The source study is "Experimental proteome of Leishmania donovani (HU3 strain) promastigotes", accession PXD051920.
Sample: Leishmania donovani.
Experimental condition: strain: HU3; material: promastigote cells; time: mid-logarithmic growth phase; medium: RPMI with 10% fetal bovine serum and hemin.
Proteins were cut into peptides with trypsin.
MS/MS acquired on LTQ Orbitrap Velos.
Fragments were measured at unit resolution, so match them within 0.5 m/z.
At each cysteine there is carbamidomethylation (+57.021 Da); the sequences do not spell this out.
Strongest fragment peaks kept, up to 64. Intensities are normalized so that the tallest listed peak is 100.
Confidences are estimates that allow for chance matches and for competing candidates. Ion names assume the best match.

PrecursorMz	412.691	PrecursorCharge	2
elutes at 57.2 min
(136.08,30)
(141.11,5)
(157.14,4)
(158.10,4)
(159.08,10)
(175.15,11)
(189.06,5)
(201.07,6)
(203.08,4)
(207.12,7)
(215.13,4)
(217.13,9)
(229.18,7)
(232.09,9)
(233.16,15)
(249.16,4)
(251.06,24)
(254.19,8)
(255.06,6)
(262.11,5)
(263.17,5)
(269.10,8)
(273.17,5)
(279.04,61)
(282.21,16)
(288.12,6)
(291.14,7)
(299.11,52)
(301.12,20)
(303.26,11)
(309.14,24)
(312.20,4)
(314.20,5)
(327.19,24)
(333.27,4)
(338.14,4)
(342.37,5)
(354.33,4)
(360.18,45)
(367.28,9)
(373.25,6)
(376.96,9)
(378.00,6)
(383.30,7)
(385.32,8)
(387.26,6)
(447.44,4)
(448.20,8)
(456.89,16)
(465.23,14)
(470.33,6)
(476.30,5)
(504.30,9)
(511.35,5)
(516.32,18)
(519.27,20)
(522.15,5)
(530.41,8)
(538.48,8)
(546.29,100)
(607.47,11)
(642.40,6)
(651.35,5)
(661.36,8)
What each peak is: 175.15 [y(1)]; 232.09 [y(2)]; 303.26 [y(3)]; 360.18 [y(4)]; 546.29 [y(5)]; 661.36 [y(6)]; 279.04 [b(2)]; 465.23 [b(3)]; 522.15 [b(4)]; 157.14 [y(1)-18]; 215.13 [y(2)-17]; 251.06 [a(2)]; 159.08 [immonium W]
Interpretation: YDWGAGR [99%]
Modified residues: none
Molecular formula: C37H49N11O11
Backbone bonds with an ion: 6 of 6